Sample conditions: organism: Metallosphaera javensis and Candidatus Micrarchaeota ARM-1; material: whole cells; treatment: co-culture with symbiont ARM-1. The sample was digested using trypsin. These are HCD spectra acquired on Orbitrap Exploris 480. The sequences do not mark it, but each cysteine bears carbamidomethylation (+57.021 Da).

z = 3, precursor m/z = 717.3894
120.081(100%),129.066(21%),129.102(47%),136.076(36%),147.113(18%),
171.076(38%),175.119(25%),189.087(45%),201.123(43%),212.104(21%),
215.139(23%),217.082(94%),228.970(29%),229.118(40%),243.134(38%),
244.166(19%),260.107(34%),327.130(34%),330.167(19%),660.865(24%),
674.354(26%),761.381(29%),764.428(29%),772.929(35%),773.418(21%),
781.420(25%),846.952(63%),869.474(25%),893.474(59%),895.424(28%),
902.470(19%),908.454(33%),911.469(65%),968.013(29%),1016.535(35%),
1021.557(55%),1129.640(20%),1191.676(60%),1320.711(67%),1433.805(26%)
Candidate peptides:
#1 KLVNAVDEFILFSPFGEPK	highly likely, 90%
Chemical formula: C103H156N22O28
Precursor error: +0.2 ppm
Matched intensity: 24%
Bonds covered: 8 of 18
Precursor neutral mass: 2149.146 Da
Order taken from the database: K1-E8, P14-E17
Assignments: 120.081 = immonium F, 129.102 = y1-H2O, 1016.535 = b9, 908.454 = y8, 761.381 = y7, 674.354 = y6, 869.474 = b8, 1129.640 = b10, 244.166 = y2, 147.113 = y1
Likely co-fragmented peptide: TDLEMQIEGLKEELAYLR (3+), giving 175.119 = y1, 217.082 = b2, 330.167 = b3, 764.428 = y6, 893.474 = y7, 1191.676 = y10, 1320.711 = y11, 1433.805 = y12